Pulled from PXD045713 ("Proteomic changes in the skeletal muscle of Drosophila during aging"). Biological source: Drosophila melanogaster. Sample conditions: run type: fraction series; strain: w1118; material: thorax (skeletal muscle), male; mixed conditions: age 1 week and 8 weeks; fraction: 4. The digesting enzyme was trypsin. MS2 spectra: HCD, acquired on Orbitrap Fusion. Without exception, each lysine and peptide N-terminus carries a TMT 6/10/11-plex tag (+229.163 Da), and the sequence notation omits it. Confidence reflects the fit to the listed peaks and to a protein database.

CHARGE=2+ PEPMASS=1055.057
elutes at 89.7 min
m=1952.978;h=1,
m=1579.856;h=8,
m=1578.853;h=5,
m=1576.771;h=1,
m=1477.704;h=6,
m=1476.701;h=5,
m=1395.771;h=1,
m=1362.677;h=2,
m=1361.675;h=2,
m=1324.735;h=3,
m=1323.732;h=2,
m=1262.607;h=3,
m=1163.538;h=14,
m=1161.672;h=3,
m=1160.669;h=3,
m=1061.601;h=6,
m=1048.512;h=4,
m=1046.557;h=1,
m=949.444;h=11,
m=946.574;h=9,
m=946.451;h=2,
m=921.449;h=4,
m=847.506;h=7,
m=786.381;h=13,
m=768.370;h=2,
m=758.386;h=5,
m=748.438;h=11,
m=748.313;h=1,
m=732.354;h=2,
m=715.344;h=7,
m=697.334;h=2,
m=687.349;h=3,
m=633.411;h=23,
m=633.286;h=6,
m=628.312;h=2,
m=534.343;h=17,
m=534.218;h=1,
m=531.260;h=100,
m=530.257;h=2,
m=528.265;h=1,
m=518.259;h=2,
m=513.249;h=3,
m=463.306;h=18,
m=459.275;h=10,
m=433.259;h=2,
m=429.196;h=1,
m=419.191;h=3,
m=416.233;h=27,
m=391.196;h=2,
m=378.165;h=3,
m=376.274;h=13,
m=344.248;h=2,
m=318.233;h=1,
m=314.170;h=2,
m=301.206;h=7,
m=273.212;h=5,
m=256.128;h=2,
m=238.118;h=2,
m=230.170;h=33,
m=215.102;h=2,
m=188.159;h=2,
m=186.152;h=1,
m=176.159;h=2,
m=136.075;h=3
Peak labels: immonium Y = 136.075, internal-VD = 215.102, cleaved tag = 230.170, internal-PSA-H2O = 238.118, internal-PSA = 256.128, a1+ = 273.212, b1+ = 301.206, internal-VDV = 314.170, y1+ = 376.274, internal-YVD = 378.165, b2+ = 416.233, internal-PSAY = 419.191, internal-DVVD = 429.196, y2+ = 463.306, b3-H2O+ = 513.249, internal-PSAYV = 518.259, b3+ = 531.260, y3+ = 534.343, b4+ = 628.312, internal-PSAYVD = 633.286, y4+ = 633.411, a5+ = 687.349, b5-H2O+ = 697.334, b5+ = 715.344, y5+ = 748.438, a6+ = 758.386, b6-H2O+ = 768.370, b6+ = 786.381, y6+ = 847.506, a7+ = 921.449, y7+ = 946.574, b7+ = 949.444, b8+ = 1048.512, y8+ = 1061.601, y9+ = 1160.669, y9+ M+1 = 1161.672, b9+ = 1163.538, b10+ = 1262.607, y10+ = 1323.732, y10+ M+1 = 1324.735, b11+ = 1361.675, b11+ M+1 = 1362.677, b12+ = 1476.701, b12+ M+1 = 1477.704, y13+ = 1578.853, y13+ M+1 = 1579.856
Matches:
#1 ADDPSAYVDVVDVASK [99%]
Calculated monoisotopic mass: 2108.1043 Da
Bond coverage: 15 of 15
Source protein: Clathrin heavy chain (Chc, P29742)
Protein positions: 1132-1147